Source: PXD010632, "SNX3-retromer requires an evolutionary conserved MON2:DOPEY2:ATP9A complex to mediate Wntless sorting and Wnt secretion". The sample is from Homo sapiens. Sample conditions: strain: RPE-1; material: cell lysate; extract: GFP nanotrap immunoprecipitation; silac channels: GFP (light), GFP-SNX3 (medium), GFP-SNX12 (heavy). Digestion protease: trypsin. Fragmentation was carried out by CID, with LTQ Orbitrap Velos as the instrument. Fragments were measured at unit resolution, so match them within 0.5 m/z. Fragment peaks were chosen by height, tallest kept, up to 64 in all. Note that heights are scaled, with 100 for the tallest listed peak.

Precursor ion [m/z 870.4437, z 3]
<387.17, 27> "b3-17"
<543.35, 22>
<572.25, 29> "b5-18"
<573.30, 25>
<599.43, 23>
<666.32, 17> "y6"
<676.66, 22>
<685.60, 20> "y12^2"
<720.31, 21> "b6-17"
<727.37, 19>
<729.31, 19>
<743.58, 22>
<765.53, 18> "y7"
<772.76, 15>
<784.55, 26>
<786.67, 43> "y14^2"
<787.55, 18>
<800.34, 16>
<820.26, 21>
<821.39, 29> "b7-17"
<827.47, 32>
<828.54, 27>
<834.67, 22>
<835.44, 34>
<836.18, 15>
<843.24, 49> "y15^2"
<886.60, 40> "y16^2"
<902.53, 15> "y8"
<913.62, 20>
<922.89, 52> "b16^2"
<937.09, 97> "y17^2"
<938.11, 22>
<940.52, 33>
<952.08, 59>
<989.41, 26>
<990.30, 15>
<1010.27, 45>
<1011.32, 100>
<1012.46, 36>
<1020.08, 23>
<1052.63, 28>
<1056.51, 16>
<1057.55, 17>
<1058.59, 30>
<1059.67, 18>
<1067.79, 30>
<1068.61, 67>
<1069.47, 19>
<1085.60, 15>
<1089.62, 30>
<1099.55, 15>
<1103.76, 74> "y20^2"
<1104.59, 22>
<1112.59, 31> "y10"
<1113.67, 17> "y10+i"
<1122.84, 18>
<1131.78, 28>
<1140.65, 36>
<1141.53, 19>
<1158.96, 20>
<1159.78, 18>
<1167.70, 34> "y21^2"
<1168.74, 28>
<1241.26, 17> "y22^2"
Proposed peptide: QFQADFTSLSDQEPLHVAQALQK[Label:13C(6)15N(2)] [0.99]
PTMs: a heavy SILAC label on K23; Share of listed intensity explained: 34%